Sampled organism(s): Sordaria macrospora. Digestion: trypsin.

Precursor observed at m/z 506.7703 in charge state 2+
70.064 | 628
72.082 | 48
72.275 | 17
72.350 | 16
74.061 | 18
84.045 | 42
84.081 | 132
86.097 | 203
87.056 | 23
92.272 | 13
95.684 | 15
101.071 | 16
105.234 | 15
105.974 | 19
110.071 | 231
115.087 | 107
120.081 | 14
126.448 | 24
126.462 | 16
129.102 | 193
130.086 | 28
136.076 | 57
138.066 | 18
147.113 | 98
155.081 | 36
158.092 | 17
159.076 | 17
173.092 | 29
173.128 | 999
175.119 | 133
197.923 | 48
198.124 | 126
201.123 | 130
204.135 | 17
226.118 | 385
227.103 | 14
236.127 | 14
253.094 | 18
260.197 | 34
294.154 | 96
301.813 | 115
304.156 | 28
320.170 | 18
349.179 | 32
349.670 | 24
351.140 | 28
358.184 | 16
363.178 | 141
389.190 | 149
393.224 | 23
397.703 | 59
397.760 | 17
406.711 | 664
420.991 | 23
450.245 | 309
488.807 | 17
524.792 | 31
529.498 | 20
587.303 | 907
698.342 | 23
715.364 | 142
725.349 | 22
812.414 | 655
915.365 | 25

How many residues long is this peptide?
It contains 9 residues.

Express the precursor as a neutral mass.
Multiplying (m/z − 1.00728) by 2 gives a neutral mass of 1011.526 Da.

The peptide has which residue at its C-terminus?
R (arginine).

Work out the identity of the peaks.
70.064 = imm(P); 84.045 = imm(Q-NH3); 86.097 = imm(L/I); 101.071 = imm(Q); 110.071 = imm(H); 120.081 = imm(F); 158.092 = y1-NH3; 173.128 = a2; 175.119 = y1; 198.124 = int. PQ-CO; 201.123 = b2; 226.118 = int. PQ; 294.154 = y5(2+); 349.670 = y6-NH3(2+); 358.184 = y6(2+); 363.178 = int. PQH; 393.224 = y3; 406.711 = y7(2+); 450.245 = y4; 587.303 = y5; 698.342 = y6-NH3; 715.364 = y6; 812.414 = y7

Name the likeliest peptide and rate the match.
SLPQHGFAR [99%]

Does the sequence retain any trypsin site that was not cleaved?
No missed sites.

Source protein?
Glucose-6-phosphate 1-epimerase (SMACR_04833, A0A8S8ZRA4), residues 99 to 107.

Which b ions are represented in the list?
b2.

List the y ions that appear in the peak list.
y1, y3, y4, y5, y6 and y7.